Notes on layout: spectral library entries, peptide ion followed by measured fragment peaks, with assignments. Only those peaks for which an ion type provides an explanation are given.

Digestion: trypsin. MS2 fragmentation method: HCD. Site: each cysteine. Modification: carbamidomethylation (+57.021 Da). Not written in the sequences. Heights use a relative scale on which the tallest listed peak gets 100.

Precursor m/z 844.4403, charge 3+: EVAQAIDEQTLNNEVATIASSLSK
200.1032 49 int. AQ
201.1236 59 a2
211.1080 15 b2-H2O
228.1346 23 int. LN
229.1185 33 b2
230.1145 20 int. QT
234.1454 20 y2
244.0931 17 int. NE
282.1458 16 b3-H2O
299.1717 28 int. VAQ
300.1537 18 b3
410.2046 24 b4-H2O
428.2139 18 b4
434.2619 16 y4
481.2411 36 b5-H2O
482.2334 15 b5-NH3
499.2523 41 b5
521.2929 38 y5
592.3325 61 y6
594.3299 17 b6-H2O
612.3427 20 b6
705.4174 24 y7
806.4745 44 y8
859.4917 60 y9-H2O
877.4999 100 y9
976.5688 49 y10
1067.5010 15 b10-H2O
1105.6172 19 y11
1333.6931 22 y13
Reliability: 90%

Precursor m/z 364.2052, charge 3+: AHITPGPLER
84.0451 14 imm. E-H2O
86.0971 100 imm. L/I
102.0555 6 imm. E
110.0717 47 imm. H
112.0874 6 imm. R-NH3
127.0867 8 int. PG-CO
155.0817 8 int. PG
158.0921 6 y1-NH3
175.1191 61 y1
181.1092 6 a2
183.1490 11 int. PL-CO
209.1034 61 b2
211.1439 6 int. PL
215.1390 9 int. IT
223.1556 5 int. HI-CO
251.1506 10 int. HI
257.6528 31 y4++
286.1505 6 y2-H2O
287.1344 7 y2-NH3
304.1606 25 y2
322.1874 30 b3
405.2245 12 b4-H2O
417.2458 47 y3
423.2353 42 b4
497.2722 4 y4-NH3
514.2983 39 y4
571.3193 21 y5
577.3112 12 b6
Reliability: 99%

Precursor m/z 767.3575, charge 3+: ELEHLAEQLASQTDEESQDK
159.0768 6 int. AS
185.1292 6 int. LA
215.1394 9 a2
216.0981 17 int. SQ
217.0828 7 int. TD
240.0988 8 int. EQ-H2O
251.1512 6 int. HL
258.1084 9 int. EQ
262.1398 16 y2
328.1157 6 int. TDE-H2O
346.1249 6 int. TDE
372.1865 8 y3-H2O
373.1723 12 y3-NH3
380.1929 7 int. LEH
402.6992 5 b7-H2O++
475.7329 21 b8++
477.2311 36 y4
491.2252 16 b4-H2O
509.2356 17 b4
594.3240 9 a5
604.3099 16 b5-H2O
606.2725 19 y5
622.3195 29 b5
693.3595 25 b6
717.3076 10 y6-H2O
735.3150 20 y6
804.3926 20 b7-H2O
822.4032 44 b7
850.3415 46 y7
932.4478 19 b8-H2O
950.4581 100 b8
1045.5367 6 b9-H2O
1046.5255 5 b9-NH3
1062.4258 21 y9-NH3
1134.5822 14 b10
1148.4768 11 y10-H2O
1166.4805 54 y10
1204.5934 6 b11-NH3
1219.5078 7 y11-H2O
1237.5171 23 y11
Reliability: 99%

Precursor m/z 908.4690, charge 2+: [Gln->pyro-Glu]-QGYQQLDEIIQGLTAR
136.0760 60 imm. Y
158.0924 5 y1-NH3
175.1194 21 y1
242.1498 7 int. QL
245.0774 6 int. DE
246.1561 16 y2
257.1247 14 int. QQ
292.1297 32 int. YQ
299.1715 4 int. IQG
304.1295 35 a3
332.1246 30 b3
347.2042 41 y3
349.1513 31 int. GYQ
357.1789 8 int. QLD
358.1612 5 int. LDE
420.1884 6 int. YQQ
432.1889 10 a4
460.1829 68 b4
460.2887 7 y4
477.2104 20 int. GYQQ
486.2202 6 int. QLDE
517.3102 62 y5
570.2355 5 b5-H2O
571.2169 21 b5-NH3
588.2422 89 b5
628.3456 11 y6-NH3
645.3693 64 y6
669.8734 5 y12-H2O++
684.3030 6 b6-NH3
701.3269 51 b6
733.9047 4 y13-H2O++
734.4016 4 y13-NH3++
758.4520 81 y7
799.3291 5 b7-NH3
871.5374 44 y8
945.3995 10 b8
983.5534 4 y9-NH3
1000.5778 35 y9
1097.5919 5 y10-H2O
1115.6074 100 y10
1210.6765 4 y11-H2O
1211.6677 4 y11-NH3
1228.6924 56 y11
1338.7424 4 y12-H2O
1339.7200 11 y12-NH3
1356.7506 22 y12
Reliability: 99%